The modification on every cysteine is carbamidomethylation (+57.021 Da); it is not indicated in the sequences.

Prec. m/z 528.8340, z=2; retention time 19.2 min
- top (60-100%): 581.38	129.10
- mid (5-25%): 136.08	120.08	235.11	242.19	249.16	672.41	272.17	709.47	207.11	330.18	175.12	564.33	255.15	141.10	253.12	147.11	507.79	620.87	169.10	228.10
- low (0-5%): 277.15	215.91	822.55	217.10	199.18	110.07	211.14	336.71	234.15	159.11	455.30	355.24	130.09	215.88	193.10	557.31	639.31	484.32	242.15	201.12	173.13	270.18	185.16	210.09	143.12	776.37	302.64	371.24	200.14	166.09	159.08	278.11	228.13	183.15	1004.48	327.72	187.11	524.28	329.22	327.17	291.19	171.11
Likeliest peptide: FSLKPLVPR
ID confidence: 0.99
Mods: none; Elemental formula: C51H85N13O11; Calculated monoisotopic mass: 1055.6492 Da; Precursor error: +4.1 ppm; Matched intensity: 47%; Bonds covered: 8 of 8; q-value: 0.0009; From protein: Phosphoglycerate kinase (LOC100822858, A0A0Q3F230); Protein positions: 75-83; Precursor neutral mass: 1055.653 Da
Fragment annotation: [(120.08, "imm. F"), (173.13, "internal SL-CO"), (175.12, "y(1)"), (183.15, "internal PL-CO"), (201.12, "internal SL"), (207.11, "a(2)"), (211.14, "internal PL"), (217.10, "b(2)-H2O"), (235.11, "b(2)"), (242.19, "internal LK"), (255.15, "y(2)-NH3"), (272.17, "y(2)"), (291.19, "y(5)++"), (329.22, "internal SLK"), (330.18, "b(3)-H2O"), (355.24, "y(6)++"), (371.24, "y(3)"), (455.30, "y(8)++"), (484.32, "y(4)"), (581.38, "y(5)"), (709.47, "y(6)"), (822.55, "y(7)")]

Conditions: organism=Brachypodium distachyon. Sample conditions: material: leaf; health: healthy; extract: co-immunoprecipitation eluate, in-gel trypsin digest. Proteins were cut into peptides with trypsin. Fragment spectra were generated by HCD and measured on Q Exactive HF.